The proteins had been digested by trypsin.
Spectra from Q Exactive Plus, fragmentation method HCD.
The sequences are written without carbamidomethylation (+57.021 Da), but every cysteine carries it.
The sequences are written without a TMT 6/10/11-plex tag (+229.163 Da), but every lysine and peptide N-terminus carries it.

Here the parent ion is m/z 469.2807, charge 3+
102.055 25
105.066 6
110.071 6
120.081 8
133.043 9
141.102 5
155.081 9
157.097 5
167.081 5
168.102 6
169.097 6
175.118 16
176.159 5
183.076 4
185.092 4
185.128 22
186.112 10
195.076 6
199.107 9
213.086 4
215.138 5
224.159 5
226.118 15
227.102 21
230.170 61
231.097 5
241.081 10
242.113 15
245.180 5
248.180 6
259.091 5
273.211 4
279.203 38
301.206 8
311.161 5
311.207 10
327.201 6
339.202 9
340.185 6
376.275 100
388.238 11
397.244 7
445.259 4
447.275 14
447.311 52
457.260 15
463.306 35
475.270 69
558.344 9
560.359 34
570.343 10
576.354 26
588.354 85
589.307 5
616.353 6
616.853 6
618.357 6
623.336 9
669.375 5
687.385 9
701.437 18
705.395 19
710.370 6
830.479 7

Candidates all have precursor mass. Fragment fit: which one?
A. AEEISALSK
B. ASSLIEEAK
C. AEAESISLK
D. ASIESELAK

ASSLIEEAK, listed as B. The number of matched b and y ions is 3 for A, 11 for B, 3 for C and 5 for D.

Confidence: near certain, 99%
Peaks accounted for:
376.275 → y1
588.354 → b4
475.270 → b3
230.170 → cleaved tag
447.311 → y2
560.359 → a4
576.354 → y3
102.055 → immonium E
705.395 → y4
701.437 → b5
457.260 → b3-H2O
447.275 → a3
388.238 → b2
241.081 → int(EE-H2O)
570.343 → b4-H2O
558.344 → y3-H2O
687.385 → y4-H2O
301.206 → b1
830.479 → b6
231.097 → int(EE-CO)
259.091 → int(EE)
224.159 → y2++
273.211 → a1